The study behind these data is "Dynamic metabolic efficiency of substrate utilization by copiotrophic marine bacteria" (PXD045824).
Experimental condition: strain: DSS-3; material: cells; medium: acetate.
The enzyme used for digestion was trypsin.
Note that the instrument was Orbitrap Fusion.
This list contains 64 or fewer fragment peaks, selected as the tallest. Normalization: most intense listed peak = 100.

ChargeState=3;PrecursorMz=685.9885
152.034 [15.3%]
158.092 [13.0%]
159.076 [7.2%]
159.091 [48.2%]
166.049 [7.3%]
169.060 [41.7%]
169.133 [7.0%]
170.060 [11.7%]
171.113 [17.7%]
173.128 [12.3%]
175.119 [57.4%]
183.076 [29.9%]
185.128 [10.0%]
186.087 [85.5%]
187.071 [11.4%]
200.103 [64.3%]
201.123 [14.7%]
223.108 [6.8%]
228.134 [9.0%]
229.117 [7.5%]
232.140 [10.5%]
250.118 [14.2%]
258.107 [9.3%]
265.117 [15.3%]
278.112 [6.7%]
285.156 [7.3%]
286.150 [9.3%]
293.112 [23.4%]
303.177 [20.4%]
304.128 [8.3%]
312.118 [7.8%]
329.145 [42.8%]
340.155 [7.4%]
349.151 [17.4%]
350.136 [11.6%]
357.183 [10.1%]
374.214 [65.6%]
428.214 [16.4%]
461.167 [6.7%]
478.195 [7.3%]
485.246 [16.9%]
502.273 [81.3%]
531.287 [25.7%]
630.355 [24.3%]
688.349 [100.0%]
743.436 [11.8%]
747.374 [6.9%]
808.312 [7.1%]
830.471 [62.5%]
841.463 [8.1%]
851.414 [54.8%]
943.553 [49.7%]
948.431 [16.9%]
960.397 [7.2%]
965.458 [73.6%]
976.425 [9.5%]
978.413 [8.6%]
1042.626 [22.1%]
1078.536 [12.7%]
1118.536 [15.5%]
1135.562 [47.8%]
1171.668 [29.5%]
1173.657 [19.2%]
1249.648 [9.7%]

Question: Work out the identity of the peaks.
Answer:
y1+	175.119
y2+	303.177
y3+	374.214
y4+	502.273
y5+	688.349
y6+	851.414
y7+	965.458
y8+	1078.536
y9+	1135.562
b2+	186.087
b3+	349.151
b4+	478.195
b8+	808.312
b10+	978.413
y2-NH3+	286.150
y3-NH3+	357.183
y4-NH3+	485.246
y7-NH3+	948.431
y9-NH3+	1118.536
b2-NH3+	169.060
b4-NH3+	461.167
b10-H2O+	960.397
a2+	158.092
internal EG-CO	159.076
internal LG	171.113
internal SL-CO	173.128
internal EG	187.071
internal SL	201.123
internal LN	228.134
internal NY-CO	250.118
internal EGA	258.107
internal YE-CO	265.117
internal NY	278.112
internal GLN	285.156
internal YE	293.112
internal YEG	350.136
imm(W)	159.091

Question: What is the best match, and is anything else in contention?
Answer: GQYEGADSLGLNYWQAQR - 99%
Likely also present: AQEVISLVGLEGR, charge 2, m/z 685.89; its peaks: b2+ 200.103, y2+ 232.140, b3+ 329.145, b4+ 428.214, y5+ 531.287, y6+ 630.355, y7+ 743.436, y8+ 830.471, y9+ 943.553, y10+ 1042.626, y11+ 1171.668